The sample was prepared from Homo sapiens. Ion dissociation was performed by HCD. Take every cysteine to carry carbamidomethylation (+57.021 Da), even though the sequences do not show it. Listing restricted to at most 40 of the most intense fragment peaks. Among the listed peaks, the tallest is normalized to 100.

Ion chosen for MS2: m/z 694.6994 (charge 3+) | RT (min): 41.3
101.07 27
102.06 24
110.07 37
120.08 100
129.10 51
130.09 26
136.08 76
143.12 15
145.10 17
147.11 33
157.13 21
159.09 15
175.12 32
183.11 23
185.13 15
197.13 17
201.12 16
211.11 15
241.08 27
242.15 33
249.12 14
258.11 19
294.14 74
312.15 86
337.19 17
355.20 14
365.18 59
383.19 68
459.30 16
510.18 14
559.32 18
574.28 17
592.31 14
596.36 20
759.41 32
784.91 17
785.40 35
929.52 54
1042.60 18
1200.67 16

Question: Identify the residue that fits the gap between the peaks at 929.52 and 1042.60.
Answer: A difference of 113.08 is observed; it matches leucine or isoleucine (L/I), residue mass 113.08.

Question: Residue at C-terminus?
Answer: K (lysine).

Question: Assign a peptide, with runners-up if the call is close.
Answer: [Gln->pyro-Glu]-QVTALQEEGTLGLYHAQLK
Match probability: 99%
Close rivals: none in contention

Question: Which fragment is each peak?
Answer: {"immonium Q": 101.07, "immonium E": 102.06, "immonium H": 110.07, "y1-18": 129.10, "y1-17": 130.09, "immonium Y": 136.08, "y1": 147.11, "AL-28 internal": 157.13, "a2": 183.11, "AL internal": 185.13, "VT internal": 201.12, "b2": 211.11, "LQ internal": 242.15, "QE internal": 258.11, "b3-18": 294.14, "b3": 312.15, "a4": 355.20, "b4-18": 365.18, "b4": 383.19, "y4": 459.30, "y6": 759.41, "y14-18^2": 784.91, "y14-17^2": 785.40, "y8": 929.52, "y9": 1042.60, "y11": 1200.67}